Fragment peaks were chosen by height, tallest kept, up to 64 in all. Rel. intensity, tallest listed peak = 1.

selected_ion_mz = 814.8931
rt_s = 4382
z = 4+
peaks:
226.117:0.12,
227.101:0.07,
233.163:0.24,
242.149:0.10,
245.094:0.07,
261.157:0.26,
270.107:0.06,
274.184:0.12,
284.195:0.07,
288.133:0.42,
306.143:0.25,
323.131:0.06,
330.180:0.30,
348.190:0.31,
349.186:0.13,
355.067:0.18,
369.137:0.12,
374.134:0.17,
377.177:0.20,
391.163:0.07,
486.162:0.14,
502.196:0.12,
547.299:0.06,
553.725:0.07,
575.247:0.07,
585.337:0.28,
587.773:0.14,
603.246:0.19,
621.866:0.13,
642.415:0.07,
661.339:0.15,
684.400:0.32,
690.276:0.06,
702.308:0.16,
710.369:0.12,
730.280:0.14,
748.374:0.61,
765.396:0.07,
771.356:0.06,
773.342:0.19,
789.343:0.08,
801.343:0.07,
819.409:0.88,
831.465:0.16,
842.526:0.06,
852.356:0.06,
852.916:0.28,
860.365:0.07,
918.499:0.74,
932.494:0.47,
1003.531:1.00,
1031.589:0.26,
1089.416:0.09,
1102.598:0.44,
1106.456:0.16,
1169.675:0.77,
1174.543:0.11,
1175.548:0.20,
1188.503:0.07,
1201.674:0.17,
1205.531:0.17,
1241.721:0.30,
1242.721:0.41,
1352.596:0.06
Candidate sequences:
1) ASFAPM[Oxidation]EQGNGVFLSPDGSM[Oxidation]VVAIASNC[Carbamidomethyl]LVR (99%)
PTMs: oxidation on M6, oxidation on M20 and carbamidomethylation on C28 | Elemental formula: C139H222N38O46S3 | Calculated monoisotopic mass: 3255.5363 Da | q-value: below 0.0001 | Source protein: Uncharacterized protein (PTTT1_LOCUS47376, A0A8J9XBX1) | Taxon: Phaeodactylum tricornutum | Neutral mass: 3255.543 Da | Stretches of unproven order: A1-F3, P5-G11, L14-S15, P16-M20, C28-L29, V30-R31
Ion assignments: 245.09 is int. PM[Oxidation] | 270.11 is int. PDG | 274.18 is y2 | 284.20 is int. VAI | 288.13 is b3-18 | 306.14 is b3 | 349.19 is a4 | 374.13 is int. PM[Oxidation]E | 377.18 is b4 | 391.16 is int. GSM[Oxidation]V | 502.20 is int. PM[Oxidation]EQ | 547.30 is y4 | 603.25 is b6-18 | 661.34 is y5 | 748.37 is y6 | 819.41 is y7 | 852.92 is y16(2+) | 860.37 is b8-18 | 932.49 is y8 | 1003.53 is y9 | 1089.42 is b11-17 | 1102.60 is y10 | 1106.46 is b11 | 1188.50 is b12-17 | 1201.67 is y11 | 1205.53 is b12 | 1352.60 is b13
Another precursor seems to contribute: LFSLPTEVTPLTALK (2+), giving 261.16 is b2 | 348.19 is b3 | 642.42 is y6 | 842.53 is y8 | 1169.68 is y11

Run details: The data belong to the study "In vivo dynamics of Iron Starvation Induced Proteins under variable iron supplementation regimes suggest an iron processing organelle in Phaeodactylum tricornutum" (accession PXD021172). The sample under study is from Phaeodactylum tricornutum. Digested with trypsin. The experiment used Q Exactive Plus as its mass spectrometer.